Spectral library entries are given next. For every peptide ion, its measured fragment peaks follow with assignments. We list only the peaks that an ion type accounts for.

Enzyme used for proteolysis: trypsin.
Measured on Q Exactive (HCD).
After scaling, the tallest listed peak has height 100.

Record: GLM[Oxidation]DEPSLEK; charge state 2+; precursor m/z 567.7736
84.081 (13%) = Imm-K-NH3
86.097 (56%) = Imm-L/I
102.055 (8%) = Imm-E
129.102 (24%) = y1-H2O
130.086 (17%) = y1-NH3
143.118 (100%) = a2
147.113 (29%) = y1
157.097 (6%) = int. PS-CO
167.081 (5%) = int. PS-H2O
171.113 (36%) = b2
185.092 (9%) = int. PS
254.150 (6%) = b3-CH4SO
258.145 (12%) = y2-H2O
263.069 (21%) = int. M[Oxidation]D
276.156 (14%) = y2
318.148 (7%) = b3
389.240 (6%) = y3
392.112 (9%) = int. M[Oxidation]DE
427.218 (10%) = int. EPSL
450.719 (24%) = y8-CH4SO++
476.270 (6%) = y4
482.719 (10%) = y8++
498.220 (4%) = b5-CH4SO
535.770 (7%) = p-CH4SO++
555.313 (4%) = y5-H2O
573.324 (60%) = y5
684.355 (8%) = y6-H2O
702.367 (12%) = y6
817.394 (31%) = y7
900.432 (14%) = y8-CH4SO
964.429 (18%) = y8
Posterior probability: 99%

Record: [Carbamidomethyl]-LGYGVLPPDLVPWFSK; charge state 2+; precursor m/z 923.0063
129.102 (12%) = y1-H2O
136.076 (23%) = Imm-Y
143.118 (68%) = a1
147.113 (7%) = y1
159.092 (7%) = Imm-W
171.113 (6%) = b1
183.149 (5%) = int. LP-CO
197.128 (11%) = int. VP
200.139 (13%) = a2
211.144 (5%) = int. LP
213.087 (9%) = int. PD
221.092 (9%) = int. GY
228.134 (72%) = b2
284.139 (14%) = int. PW
310.140 (10%) = int. PPD
320.160 (11%) = int. YGV
326.170 (6%) = int. PDL
381.213 (18%) = y3
391.197 (24%) = b3
423.223 (15%) = int. LPPD
431.208 (7%) = int. PWF
448.219 (76%) = b4
519.293 (37%) = a5
522.293 (41%) = int. PPDLV
547.286 (32%) = b5
593.320 (15%) = y10++
664.345 (100%) = y5
876.497 (6%) = y7
1088.579 (9%) = y9
1185.629 (85%) = y10
1298.718 (12%) = y11
1299.719 (13%) = y11 iso1
1454.803 (6%) = y13
Posterior probability: 85%

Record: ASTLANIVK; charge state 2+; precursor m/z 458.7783
72.081 (25%) = Imm-V
74.061 (40%) = Imm-T
84.081 (8%) = Imm-K-NH3
86.097 (100%) = Imm-L/I
129.102 (15%) = y1-H2O
130.086 (14%) = y1-NH3
131.082 (37%) = a2
141.066 (4%) = b2-H2O
147.113 (28%) = y1
157.133 (4%) = int. LA-CO
159.076 (26%) = b2
161.092 (6%) = int. ST-CO
171.076 (5%) = int. ST-H2O
185.129 (3%) = int. LA
186.087 (10%) = int. AN
187.144 (34%) = int. TL-CO
189.087 (6%) = int. ST
197.128 (12%) = int. TL-H2O
200.139 (4%) = int. NI-CO
215.139 (10%) = int. TL
228.134 (4%) = int. NI
242.113 (22%) = b3-H2O
246.181 (17%) = y2
260.124 (4%) = b3
299.171 (27%) = int. LAN
327.203 (4%) = int. NIV
329.218 (9%) = y6++
355.197 (3%) = b4-H2O
359.265 (5%) = y3
370.738 (6%) = y7-H2O++
398.240 (5%) = int. ANIV
400.219 (6%) = int. TLAN
412.255 (5%) = int. LANI
473.308 (11%) = y4
544.345 (64%) = y5
657.429 (34%) = y6
758.476 (16%) = y7
845.507 (4%) = y8
Posterior probability: 99%

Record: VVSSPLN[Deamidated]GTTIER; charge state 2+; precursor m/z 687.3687
102.055 (2%) = Imm-E
147.076 (4%) = int. SS-CO
157.061 (3%) = int. SS-H2O
157.097 (3%) = int. SP-CO
169.097 (7%) = int. VS-H2O
171.149 (100%) = a2
175.071 (2%) = int. SS
175.119 (14%) = y1
183.149 (18%) = int. PL-CO
185.092 (4%) = int. SP
187.108 (4%) = int. VS
187.144 (3%) = int. TI-CO
199.144 (57%) = b2
211.144 (13%) = int. PL
215.139 (3%) = int. TI
268.165 (11%) = b3-H2O
286.176 (8%) = b3
304.161 (3%) = y2
326.171 (10%) = int. PLN[Deamidated]
355.197 (8%) = b4-H2O
373.208 (2%) = b4
413.203 (2%) = int. SPLN[Deamidated]
492.262 (3%) = y9-H2O++
501.267 (29%) = y9++
518.294 (4%) = y4
535.776 (2%) = y10-H2O++
544.782 (5%) = y10++
619.342 (3%) = y5
676.362 (39%) = y6
791.388 (30%) = y7
904.473 (13%) = y8
983.515 (2%) = y9-H2O
1001.526 (47%) = y9
1088.559 (10%) = y10
1157.578 (3%) = y11-H2O
1175.590 (52%) = y11
Posterior probability: 99%